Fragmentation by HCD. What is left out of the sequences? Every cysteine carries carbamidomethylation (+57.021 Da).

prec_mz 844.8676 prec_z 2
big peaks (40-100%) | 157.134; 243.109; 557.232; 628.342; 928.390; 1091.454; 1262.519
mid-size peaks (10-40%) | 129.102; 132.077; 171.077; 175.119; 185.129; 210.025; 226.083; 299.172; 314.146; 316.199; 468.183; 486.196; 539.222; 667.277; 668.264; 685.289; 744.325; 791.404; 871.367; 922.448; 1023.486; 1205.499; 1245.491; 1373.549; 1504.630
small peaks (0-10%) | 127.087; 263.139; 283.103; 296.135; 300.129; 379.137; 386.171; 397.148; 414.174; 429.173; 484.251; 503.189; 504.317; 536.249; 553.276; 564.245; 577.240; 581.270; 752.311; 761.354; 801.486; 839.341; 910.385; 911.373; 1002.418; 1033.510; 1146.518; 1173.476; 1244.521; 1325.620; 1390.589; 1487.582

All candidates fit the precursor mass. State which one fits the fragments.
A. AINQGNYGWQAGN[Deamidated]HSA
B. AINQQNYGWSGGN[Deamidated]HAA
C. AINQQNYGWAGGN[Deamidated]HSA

Pick A, AINQGNYGWQAGN[Deamidated]HSA. b and y ions with a match: 16 for A, 6 for B and 9 for C.

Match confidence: 0.90
Assignments: {"157.134": "a2", "185.129": "b2", "243.109": "int NQ", "296.135": "y3-H2O", "299.172": "b3", "300.129": "int NQG", "314.146": "y3", "397.148": "int GN[Deamidated]HS", "414.174": "int NQGN", "429.173": "y4", "468.183": "y5-H2O", "484.251": "b5", "486.196": "y5", "539.222": "y6-H2O", "557.232": "y6", "581.270": "b6-NH3", "667.277": "y7-H2O", "668.264": "y7-NH3", "685.289": "y7", "744.325": "b7-NH3", "761.354": "b7", "871.367": "y8", "910.385": "y9-H2O", "911.373": "y9-NH3", "928.390": "y9", "1091.454": "y10", "1205.499": "y11", "1245.491": "y12-NH3", "1262.519": "y12", "1373.549": "y13-NH3", "1390.589": "y13", "1487.582": "y14-NH3", "1504.630": "y14"}